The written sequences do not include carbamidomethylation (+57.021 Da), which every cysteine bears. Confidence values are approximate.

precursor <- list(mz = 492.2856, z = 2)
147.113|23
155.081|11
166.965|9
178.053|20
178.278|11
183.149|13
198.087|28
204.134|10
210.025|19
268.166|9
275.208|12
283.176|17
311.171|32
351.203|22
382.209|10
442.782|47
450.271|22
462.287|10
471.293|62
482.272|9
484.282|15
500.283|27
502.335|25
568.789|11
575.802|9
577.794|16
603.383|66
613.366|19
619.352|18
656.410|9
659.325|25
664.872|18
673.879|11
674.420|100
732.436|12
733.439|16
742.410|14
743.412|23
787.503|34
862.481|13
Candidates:
* KTAAQLHSK	probable, 90%
PTMs: none
Molecular formula: C42H74N14O13
Error: +0.7 ppm
Explained intensity: 12%
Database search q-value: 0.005
Species: Mus musculus
Labelled peaks:
500.283  b5
147.113  y1
613.366  b6
283.176  b3-H2O
484.282  y4
482.272  b5-H2O

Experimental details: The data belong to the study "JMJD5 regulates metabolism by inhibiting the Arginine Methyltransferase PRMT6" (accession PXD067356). Species in the dataset: Homo sapiens and Mus musculus. Proteins were subjected to digestion with trypsin. Fragmentation by HCD; spectra measured on Orbitrap Fusion Lumos.